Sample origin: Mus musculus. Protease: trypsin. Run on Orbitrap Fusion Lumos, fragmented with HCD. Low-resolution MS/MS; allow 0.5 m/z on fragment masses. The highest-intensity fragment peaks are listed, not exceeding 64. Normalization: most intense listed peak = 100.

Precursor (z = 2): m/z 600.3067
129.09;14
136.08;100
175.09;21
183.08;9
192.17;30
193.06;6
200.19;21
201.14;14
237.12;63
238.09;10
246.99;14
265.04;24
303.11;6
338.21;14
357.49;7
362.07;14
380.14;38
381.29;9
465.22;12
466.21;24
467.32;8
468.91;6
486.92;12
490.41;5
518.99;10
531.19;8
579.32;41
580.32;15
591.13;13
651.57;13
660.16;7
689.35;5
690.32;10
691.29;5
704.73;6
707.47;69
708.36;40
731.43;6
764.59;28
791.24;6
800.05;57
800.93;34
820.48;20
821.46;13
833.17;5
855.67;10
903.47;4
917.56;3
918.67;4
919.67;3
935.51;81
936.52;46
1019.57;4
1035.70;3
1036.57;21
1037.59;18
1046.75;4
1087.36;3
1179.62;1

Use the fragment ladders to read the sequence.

The 2+ precursor at m/z 600.3067 corresponds to a neutral mass of 1198.599 Da.

Here is the y series, read from the C-terminus and starting from water plus a proton (19.018):
y1 175.09: +156.07 = R
y2 338.21: +163.12 = Y
y3 466.21: +128.00 = K/Q
y4 579.32: +113.11 = L/I
y5 707.47: +128.15 = K/Q
y6 820.48: +113.01 = L/I
y7 935.51: +115.03 = D
y8 1036.57: +101.06 = T
Beyond the last y ion, up to the whole peptide (MH+): 163.04 = Y

b series, reading in from the N-terminus, initial value a proton (1.007):
b2 265.04: +264.03 = a gap that could be T + Y
b3 380.14: +115.10 = D

The matched peptide reads YTDIQLQYR and has a calculated mass of 1198.598 Da. The mass differences alone cannot distinguish L from I or K from Q.

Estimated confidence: secure, 99%
Assigned peaks:
175.09 y1
338.21 y2
466.21 y3
579.32 y4
707.47 y5
820.48 y6
935.51 y7
1036.57 y8
518.99 y8^2
265.04 b2
380.14 b3
689.35 y5-H2O
690.32 y5-NH3
917.56 y7-H2O
1019.57 y8-NH3
246.99 b2-H2O
362.07 b3-H2O
237.12 a2
465.22 a4
591.13 prec-H2O^2
381.29 b3 iso1
467.32 y3 iso1
580.32 y4 iso1
691.29 y5-NH3 iso1
708.36 y5 iso1
821.46 y6 iso1
936.52 y7 iso1